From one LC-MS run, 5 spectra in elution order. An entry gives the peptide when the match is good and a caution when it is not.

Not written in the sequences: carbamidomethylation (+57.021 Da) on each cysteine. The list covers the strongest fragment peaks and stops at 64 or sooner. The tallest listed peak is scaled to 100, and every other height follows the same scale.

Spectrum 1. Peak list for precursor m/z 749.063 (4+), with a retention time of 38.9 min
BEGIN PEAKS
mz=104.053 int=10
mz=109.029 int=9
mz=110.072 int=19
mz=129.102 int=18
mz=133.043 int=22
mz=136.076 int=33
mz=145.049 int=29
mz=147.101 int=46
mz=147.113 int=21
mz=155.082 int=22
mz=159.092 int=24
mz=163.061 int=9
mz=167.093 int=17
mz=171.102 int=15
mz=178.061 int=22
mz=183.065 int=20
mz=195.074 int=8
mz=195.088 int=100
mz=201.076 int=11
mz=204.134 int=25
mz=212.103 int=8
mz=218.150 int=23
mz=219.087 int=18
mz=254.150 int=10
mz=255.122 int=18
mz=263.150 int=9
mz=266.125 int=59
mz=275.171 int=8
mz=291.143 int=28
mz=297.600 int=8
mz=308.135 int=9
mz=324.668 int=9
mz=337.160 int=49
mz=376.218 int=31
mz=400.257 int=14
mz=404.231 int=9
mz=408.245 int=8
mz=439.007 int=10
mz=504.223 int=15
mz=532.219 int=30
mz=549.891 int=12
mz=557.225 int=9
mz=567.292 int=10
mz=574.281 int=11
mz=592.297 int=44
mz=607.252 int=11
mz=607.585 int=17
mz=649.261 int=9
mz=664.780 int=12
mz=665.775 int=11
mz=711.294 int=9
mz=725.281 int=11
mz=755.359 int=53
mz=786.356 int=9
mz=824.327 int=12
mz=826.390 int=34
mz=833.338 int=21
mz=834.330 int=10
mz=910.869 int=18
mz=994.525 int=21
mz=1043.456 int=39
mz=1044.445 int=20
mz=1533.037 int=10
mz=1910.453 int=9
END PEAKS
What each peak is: 104.053 imm(M) | 110.072 imm(H) | 129.102 y1-H2O | 133.043 imm(C(cam)) | 136.076 imm(Y) | 147.113 y1 | 155.082 int. PG | 167.093 a2 | 195.088 b2 | 204.134 y2 | 212.103 int. PN | 266.125 b3 | 275.171 y3 | 337.160 b4 | 376.218 y4 | 574.281 y6-H2O | 592.297 y6 | 607.252 b17+++ | 607.585 b17+++ isotope | 664.780 y13++ | 755.359 y7 | 824.327 b15-H2O++ | 826.390 y8 | 833.338 b15++ | 1043.456 y10
Ranking:
* GHAAPNN[Deamidated]GEYHYHSEPGMGCAYTDTAGK: likely
* GHAAPN[Deamidated]NGEYHYHSEPGMGCAYTDTAGK: unlikely

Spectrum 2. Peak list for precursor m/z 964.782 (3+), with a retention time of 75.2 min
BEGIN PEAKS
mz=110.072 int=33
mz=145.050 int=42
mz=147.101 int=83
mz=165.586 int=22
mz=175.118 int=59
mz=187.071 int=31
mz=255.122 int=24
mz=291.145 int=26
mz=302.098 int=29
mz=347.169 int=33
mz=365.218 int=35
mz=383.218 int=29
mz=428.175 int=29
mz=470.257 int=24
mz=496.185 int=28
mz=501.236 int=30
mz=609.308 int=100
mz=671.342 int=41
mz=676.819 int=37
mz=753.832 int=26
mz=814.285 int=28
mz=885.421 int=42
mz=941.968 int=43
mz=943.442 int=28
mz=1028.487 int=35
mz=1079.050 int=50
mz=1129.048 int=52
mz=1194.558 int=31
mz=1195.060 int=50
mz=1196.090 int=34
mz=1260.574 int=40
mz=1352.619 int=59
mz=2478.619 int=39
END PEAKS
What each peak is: 110.072 imm(H) | 175.118 y1 | 187.071 b2 | 302.098 int. N[Deamidated]GE | 347.169 int. AFQ | 383.218 y3 | 609.308 y5 | 676.819 y11++ | 885.421 y15++ | 941.968 y16++ | 1129.048 y20++ | 1194.558 y21++ | 1195.060 y21++ isotope | 1352.619 y11
Ranking:
* AN[Deamidated]GEMMTTTALAFQAPDEHHKPEHAR via the M+1 peak: probable
Molecular formula: C122H187N37O41S2
Order taken from the database: A1-N2, G3-M5, T7-A10, A12-A15, P16-K21, P22-E23, H24-A25

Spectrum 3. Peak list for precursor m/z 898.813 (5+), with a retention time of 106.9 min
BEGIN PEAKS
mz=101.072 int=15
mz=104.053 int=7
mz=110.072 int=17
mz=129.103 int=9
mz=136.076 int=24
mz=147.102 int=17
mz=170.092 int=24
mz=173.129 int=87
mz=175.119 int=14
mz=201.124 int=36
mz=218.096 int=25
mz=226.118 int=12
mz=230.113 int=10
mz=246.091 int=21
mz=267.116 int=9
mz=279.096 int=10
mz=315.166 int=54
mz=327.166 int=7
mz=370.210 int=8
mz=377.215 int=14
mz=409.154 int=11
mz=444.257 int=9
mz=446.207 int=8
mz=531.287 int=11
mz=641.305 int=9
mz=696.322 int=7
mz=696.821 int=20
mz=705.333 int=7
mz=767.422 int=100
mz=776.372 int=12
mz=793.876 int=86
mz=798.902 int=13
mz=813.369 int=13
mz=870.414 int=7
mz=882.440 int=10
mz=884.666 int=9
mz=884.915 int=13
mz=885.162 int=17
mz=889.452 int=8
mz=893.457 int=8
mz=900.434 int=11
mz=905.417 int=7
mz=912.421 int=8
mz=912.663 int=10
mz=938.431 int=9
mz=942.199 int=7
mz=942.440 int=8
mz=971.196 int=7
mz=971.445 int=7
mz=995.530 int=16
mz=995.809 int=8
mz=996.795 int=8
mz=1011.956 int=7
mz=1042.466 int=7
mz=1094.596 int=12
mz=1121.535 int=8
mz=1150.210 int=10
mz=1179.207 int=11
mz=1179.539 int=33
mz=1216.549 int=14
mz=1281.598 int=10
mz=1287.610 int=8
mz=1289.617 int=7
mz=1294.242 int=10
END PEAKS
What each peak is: 101.072 imm(Q) | 104.053 imm(M) | 110.072 imm(H) | 136.076 imm(Y) | 173.129 a2 | 175.119 y1 | 201.124 b2 | 315.166 b3 | 377.215 y3 | 409.154 int. NMY | 446.207 b4 | 641.305 y11++ | 696.322 y12-H2O++ | 696.821 y12-NH3++ | 705.333 y12++ | 776.372 y6 | 813.369 y14++ | 905.417 y7 | 938.431 y16++ | 995.809 y26+++ | 1011.956 b18-NH3++ | 1042.466 y8 | 1150.210 y30+++ | 1179.207 y31+++ | 1179.539 y31+++ isotope | 1216.549 y21-NH3++ | 1281.598 y11
Ranking:
* TVNMYDTQSSTFQPRPEGPFEAEHITDQPAAHEHFDTTR via the M+2 peak: probable
Molecular formula: C194H283N55O67S
Order taken from the database: T1-V2, Y5-Q8, S10-Q13, P14-E23, H24-I25, T26-D27, P29-A31, H34-D36

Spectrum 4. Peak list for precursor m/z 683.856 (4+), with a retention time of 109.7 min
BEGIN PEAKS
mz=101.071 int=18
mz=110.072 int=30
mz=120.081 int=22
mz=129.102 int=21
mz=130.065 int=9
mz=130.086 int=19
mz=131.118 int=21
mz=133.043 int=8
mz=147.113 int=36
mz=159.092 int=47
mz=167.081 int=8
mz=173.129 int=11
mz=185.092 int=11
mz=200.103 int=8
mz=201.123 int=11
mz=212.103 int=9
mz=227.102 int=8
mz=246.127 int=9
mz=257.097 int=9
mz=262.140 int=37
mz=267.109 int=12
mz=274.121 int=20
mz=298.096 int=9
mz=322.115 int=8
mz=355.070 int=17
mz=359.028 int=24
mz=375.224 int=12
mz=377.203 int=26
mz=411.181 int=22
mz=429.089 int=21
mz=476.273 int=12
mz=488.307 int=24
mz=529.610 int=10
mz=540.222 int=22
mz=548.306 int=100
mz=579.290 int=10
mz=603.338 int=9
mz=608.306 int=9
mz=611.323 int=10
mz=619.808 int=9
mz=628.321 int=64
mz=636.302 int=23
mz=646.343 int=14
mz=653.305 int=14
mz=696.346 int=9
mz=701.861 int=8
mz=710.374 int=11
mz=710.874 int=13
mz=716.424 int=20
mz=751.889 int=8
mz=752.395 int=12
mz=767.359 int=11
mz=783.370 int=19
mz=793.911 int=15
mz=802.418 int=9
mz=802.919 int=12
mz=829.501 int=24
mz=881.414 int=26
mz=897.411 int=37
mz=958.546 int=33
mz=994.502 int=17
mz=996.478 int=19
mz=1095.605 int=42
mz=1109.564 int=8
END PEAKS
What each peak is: 101.071 imm(Q) | 110.072 imm(H) | 120.081 imm(F) | 129.102 y1-H2O | 130.086 y1-NH3 | 133.043 imm(C(cam)) | 147.113 y1 | 173.129 a2 | 201.123 b2 | 377.203 y3 | 476.273 y4 | 636.302 y5 | 646.343 b12++ | 696.346 b6 | 701.861 b13-NH3++ | 710.374 b13++ | 710.874 b13++ isotope | 751.889 b14-H2O++ | 752.395 b14-H2O++ isotope | 783.370 y6 | 802.418 b15-H2O++ | 802.919 b15-H2O++ isotope | 897.411 y7 | 996.478 y8 | 1109.564 y9
Ranking:
* LSNPHFKPEVAAQTTLVNFCVTEK via the M+2 peak: confident
Molecular formula: C122H192N32O37S
Order taken from the database: L1-S2, N3-F6, K7-A12, T22-E23

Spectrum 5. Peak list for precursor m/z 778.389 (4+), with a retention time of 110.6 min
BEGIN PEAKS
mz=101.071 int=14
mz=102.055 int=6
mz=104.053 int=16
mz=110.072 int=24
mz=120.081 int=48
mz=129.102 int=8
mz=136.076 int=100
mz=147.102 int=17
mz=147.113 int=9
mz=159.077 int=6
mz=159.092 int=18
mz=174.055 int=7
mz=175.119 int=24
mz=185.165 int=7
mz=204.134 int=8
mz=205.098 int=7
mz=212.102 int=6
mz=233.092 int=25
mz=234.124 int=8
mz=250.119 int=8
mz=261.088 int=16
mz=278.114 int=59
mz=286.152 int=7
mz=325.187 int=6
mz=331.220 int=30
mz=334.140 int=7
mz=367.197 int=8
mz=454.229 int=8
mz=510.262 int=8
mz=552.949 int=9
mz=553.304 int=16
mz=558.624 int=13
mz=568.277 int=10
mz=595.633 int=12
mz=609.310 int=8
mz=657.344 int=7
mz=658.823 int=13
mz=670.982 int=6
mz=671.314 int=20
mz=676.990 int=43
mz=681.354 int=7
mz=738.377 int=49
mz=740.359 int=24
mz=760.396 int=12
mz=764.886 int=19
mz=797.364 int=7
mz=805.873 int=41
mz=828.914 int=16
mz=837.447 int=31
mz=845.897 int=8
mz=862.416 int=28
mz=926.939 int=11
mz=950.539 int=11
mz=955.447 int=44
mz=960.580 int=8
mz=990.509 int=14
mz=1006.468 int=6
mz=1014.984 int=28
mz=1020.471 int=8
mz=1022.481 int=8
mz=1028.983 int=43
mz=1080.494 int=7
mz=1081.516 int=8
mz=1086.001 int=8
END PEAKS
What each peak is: 101.071 imm(Q) | 102.055 imm(E) | 104.053 imm(M) | 110.072 imm(H) | 120.081 imm(F) | 129.102 y1-H2O | 136.076 imm(Y) | 147.113 y1 | 204.134 y2 | 212.102 b4-NH3++ | 286.152 b2 | 367.197 y3 | 454.229 y4 | 510.262 b13+++ | 552.949 b14+++ | 553.304 b5 | 568.277 y5 | 595.633 b15+++ | 676.990 b17+++ | 681.354 y6 | 738.377 y7 | 764.886 b13++ | 828.914 b14++ | 837.447 y8 | 950.539 y9 | 1006.468 b17-NH3++ | 1014.984 b17++ | 1080.494 b18++
Ranking:
* REPGLPHLQHFTDQQEDMLVGLNSYGK via the M+1 peak: confident
Molecular formula: C136H209N39O43S
Order taken from the database: R1-E2, P3-L5, P6-D13, E16-D17

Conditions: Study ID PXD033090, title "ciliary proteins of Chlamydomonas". Taxon: Chlamydomonas reinhardtii. Cilia isolated by pH shock deciliation and sucrose gradient; RIPA lysis, acetone precipitation, reduction/alkylation, trypsin digestion in SDC; nano-LC C18 (EASY-nLC1200) on Q Exactive HF-X, DDA top 20 HCD; label-free quantification. Experimental condition: strain: 21gr (CC-1690, mt+); genotype: wild type; material: cilia. Proteins were cut into peptides with trypsin. Frag. method: HCD.